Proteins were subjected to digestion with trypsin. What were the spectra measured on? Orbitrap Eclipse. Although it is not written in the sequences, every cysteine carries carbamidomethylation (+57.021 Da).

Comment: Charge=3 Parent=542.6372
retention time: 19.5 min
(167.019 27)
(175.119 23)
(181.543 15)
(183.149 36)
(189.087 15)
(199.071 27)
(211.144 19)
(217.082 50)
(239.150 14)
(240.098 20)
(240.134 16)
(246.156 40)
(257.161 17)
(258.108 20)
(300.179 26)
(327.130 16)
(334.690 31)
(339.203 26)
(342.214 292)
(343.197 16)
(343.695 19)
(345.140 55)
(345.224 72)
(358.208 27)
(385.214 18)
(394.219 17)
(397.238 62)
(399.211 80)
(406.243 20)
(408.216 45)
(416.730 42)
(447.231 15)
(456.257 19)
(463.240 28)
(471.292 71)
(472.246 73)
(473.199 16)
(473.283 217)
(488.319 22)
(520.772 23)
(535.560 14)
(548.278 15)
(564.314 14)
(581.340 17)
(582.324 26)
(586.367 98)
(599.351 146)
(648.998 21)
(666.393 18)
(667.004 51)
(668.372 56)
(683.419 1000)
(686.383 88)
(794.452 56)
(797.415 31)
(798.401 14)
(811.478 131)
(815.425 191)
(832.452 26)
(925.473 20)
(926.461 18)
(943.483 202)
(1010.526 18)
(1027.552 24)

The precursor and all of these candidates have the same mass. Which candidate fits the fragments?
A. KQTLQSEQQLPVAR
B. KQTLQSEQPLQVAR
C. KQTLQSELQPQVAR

Answer: B
Matches (b and y ions) = 19 for A, 22 for B and 16 for C.

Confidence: secure
Identified fragments: y1 = 175.119; internal PL-CO = 183.149; internal SE-CO = 189.087; internal SE-H2O = 199.071; internal PL = 211.144; internal SE = 217.082; b2-H2O = 239.150; internal EQ-H2O = 240.098; b2-NH3 = 240.134; y2 = 246.156; b2 = 257.161; internal EQ = 258.108; b5 2+ = 300.179; internal QSE-H2O = 327.130; b6-H2O 2+ = 334.690; internal QPL = 339.203; y6 2+ = 342.214; internal QTL = 343.197; b6 2+ = 343.695; internal QSE = 345.140; y3 = 345.224; b3 = 358.208; b7-H2O 2+ = 399.211; y7 2+ = 406.243; b7 2+ = 408.216; y4-NH3 = 456.257; b8-H2O 2+ = 463.240; b4 = 471.292; b8 2+ = 472.246; internal QSEQ = 473.199; y4 = 473.283; b9 2+ = 520.772; b5-H2O = 581.340; b5-NH3 = 582.324; y5 = 586.367; b5 = 599.351; y6-NH3 = 666.393; b6-H2O = 668.372; y6 = 683.419; b6 = 686.383; y7-NH3 = 794.452; b7-H2O = 797.415; b7-NH3 = 798.401; y7 = 811.478; b7 = 815.425; b8-H2O = 925.473; b8-NH3 = 926.461; b8 = 943.483; y9-NH3 = 1010.526; y9 = 1027.552